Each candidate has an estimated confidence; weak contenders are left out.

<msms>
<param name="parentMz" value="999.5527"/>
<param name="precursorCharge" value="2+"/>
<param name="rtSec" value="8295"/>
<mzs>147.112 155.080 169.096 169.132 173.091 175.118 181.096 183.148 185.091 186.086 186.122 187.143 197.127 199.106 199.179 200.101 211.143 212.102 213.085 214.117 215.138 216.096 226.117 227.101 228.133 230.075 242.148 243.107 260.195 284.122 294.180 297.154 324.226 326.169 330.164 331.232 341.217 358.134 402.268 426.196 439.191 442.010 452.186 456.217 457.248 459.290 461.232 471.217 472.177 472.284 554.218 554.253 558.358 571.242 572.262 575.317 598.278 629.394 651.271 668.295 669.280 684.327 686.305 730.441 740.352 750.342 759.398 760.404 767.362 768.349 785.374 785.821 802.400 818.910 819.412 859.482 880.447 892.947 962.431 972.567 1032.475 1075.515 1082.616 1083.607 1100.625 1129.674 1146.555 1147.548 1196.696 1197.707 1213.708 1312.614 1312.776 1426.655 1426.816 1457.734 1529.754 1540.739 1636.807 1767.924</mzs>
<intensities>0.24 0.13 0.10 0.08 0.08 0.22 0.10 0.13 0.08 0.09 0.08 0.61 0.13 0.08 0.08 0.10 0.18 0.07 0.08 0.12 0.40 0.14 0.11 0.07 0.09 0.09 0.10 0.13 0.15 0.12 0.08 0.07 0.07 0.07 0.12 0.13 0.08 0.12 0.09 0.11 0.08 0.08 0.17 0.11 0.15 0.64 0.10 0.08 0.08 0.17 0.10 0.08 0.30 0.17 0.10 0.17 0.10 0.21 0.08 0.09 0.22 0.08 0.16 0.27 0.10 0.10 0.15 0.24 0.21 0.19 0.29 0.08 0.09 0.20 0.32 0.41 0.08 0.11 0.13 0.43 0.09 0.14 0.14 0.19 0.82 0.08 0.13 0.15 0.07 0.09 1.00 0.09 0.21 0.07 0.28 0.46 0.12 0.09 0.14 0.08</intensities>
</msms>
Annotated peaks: y1 147.112, internal-TA-H2O 155.080, internal-TA 173.091, internal-GQ 186.086, internal-NV-CO 186.122, a2 187.143, b2-H2O 197.127, internal-GAA 200.101, internal-NV 214.117, b2 215.138, internal-AVG 228.133, internal-DGG 230.075, internal-IQ 242.148, internal-QN 243.107, y2 260.195, b3 330.164, y3 331.232, internal-VIQ 341.217, internal-DGGQ 358.134, y4 402.268, b5-H2O 426.196, y5 459.290, b6-H2O 554.253, y6 558.358, b6 572.262, y7 629.394, b7-H2O 668.295, b7-NH3 669.280, b7 686.305, y8 730.441, b8-H2O 767.362, b8-NH3 768.349, b8 785.374, y9 859.482, b9-H2O 880.447, y10 972.567, y11-H2O 1082.616, y11-NH3 1083.607, y11 1100.625, y12 1213.708, y13 1312.776, y14 1426.816
Best hit: TLDGGQNVIQLETAVGAAIK, 0.90
Monoisotopic mass: 1997.0793 Da
Precursor error: +5.8 ppm
Bonds covered: 16 of 19
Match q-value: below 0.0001
Precursor neutral mass: 1997.091 Da

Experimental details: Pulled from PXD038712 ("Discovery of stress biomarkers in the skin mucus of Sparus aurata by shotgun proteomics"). The sample analysed here came from Sparus aurata. Recorded for this sample: material: skin mucus; treatment: hypoxia. Peptides were produced with trypsin as the protease. The instrument was Q Exactive.